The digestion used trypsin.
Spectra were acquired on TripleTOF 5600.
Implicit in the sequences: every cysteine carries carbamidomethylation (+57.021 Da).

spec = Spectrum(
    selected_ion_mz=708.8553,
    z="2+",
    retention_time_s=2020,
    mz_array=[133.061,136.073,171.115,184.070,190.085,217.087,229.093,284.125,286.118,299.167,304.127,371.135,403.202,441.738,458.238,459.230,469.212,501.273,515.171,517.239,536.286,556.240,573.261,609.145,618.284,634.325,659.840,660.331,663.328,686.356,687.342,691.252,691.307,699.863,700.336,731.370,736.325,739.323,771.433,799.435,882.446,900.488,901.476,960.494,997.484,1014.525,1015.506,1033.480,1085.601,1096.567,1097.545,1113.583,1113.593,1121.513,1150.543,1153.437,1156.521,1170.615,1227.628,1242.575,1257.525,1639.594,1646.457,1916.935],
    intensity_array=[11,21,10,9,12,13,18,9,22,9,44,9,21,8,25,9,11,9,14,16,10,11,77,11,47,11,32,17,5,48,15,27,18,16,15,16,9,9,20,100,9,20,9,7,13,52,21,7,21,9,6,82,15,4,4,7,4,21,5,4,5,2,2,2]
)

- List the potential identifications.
  RSVDDLITNVGGGGG, probability 0.99

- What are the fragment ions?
  133.061: y2
190.085: y3
304.127: y5
517.239: y7
618.284: y8
731.370: y9
458.238: b4
573.261: b5
686.356: b6
799.435: b7
900.488: b8
1014.525: b9
1113.593: b10
1170.615: b11
1227.628: b12
229.093: y4-H2O
556.240: b5-NH3
441.738: b8-H2O++
997.484: b9-NH3
1096.567: b10-NH3
634.325: b13-NH3++
1085.601: a10
699.863: parent-H2O++